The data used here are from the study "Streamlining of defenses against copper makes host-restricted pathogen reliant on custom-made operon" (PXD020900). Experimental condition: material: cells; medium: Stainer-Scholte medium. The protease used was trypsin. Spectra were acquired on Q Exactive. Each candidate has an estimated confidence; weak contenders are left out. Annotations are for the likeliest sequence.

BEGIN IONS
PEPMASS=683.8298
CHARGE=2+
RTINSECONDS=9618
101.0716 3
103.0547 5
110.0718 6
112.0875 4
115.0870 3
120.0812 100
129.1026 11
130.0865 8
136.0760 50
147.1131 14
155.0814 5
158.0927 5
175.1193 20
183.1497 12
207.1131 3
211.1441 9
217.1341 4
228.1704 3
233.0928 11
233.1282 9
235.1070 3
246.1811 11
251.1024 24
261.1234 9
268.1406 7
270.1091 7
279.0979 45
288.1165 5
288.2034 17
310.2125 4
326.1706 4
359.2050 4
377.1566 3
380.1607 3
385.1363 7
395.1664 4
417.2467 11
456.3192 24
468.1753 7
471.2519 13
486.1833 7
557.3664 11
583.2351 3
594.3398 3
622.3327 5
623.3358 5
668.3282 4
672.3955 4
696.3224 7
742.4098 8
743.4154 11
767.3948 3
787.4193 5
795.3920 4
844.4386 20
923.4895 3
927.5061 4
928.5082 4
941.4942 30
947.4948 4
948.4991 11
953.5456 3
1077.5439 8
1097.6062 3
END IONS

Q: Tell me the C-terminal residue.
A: K = lysine.

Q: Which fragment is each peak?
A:
m/z 147.11: y1 +K
m/z 246.18: y2 +V
m/z 456.32: y4 +PI
m/z 557.37: y5 +T
m/z 672.40: y6 +D
m/z 787.42: y7 +D
m/z 844.44: y8 +G
m/z 941.49: y9 +P
m/z 471.25: y9²⁺
m/z 279.10: b2 +YD
m/z 129.10: y1-H2O
m/z 130.09: y1-NH3
m/z 228.17: y2-H2O
m/z 923.49: y9-H2O
m/z 251.10: a2
m/z 155.08: int(PG)
m/z 183.15: int(PI-CO)
m/z 211.14: int(PI)
m/z 270.11: int(PGD)
m/z 310.21: int(PIV)
m/z 385.14: int(PGDD)
m/z 486.18: int(PGDDT)
m/z 583.24: int(PGDDTP)
m/z 120.08: immonium F
m/z 136.08: immonium Y

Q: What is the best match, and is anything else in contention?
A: YDFPGDDTPIVK (0.99)

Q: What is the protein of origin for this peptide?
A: Elongation factor Tu (tuf1, Q79G84), residues 161 to 172.

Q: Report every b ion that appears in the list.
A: b2.

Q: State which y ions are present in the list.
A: y1, y2, y4, y5, y6, y7, y8 and y9.

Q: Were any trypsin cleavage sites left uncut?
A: No missed sites.